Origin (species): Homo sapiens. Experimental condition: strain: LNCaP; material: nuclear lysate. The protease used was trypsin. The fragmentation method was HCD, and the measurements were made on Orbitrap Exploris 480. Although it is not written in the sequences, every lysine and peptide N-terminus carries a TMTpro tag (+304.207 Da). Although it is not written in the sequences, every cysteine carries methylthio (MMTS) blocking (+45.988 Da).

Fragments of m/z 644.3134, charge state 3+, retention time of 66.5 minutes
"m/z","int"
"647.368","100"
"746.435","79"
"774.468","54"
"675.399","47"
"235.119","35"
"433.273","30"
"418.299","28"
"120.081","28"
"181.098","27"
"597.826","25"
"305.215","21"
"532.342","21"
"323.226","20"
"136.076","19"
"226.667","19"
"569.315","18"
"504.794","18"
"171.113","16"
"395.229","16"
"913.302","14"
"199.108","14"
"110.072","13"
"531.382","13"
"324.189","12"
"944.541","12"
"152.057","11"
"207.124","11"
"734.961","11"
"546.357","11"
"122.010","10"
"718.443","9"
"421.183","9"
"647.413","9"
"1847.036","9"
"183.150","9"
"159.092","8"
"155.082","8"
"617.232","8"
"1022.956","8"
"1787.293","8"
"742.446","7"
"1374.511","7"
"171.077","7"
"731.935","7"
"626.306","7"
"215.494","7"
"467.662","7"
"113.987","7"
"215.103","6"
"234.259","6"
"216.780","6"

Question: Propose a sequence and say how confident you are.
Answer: LQEVPHEGPMCDLL (prob. 0.99)

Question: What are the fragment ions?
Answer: 110.072 is immonium H, 305.215 is cleaved tag, 418.299 is b1, 421.183 is internal-PHEG, 504.794 is b6^2+, 546.357 is b2, 569.315 is b7^2+, 597.826 is b8^2+, 675.399 is b3, 774.468 is b4

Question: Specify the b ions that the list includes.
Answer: b1, b2, b3, b4, b6, b7 and b8.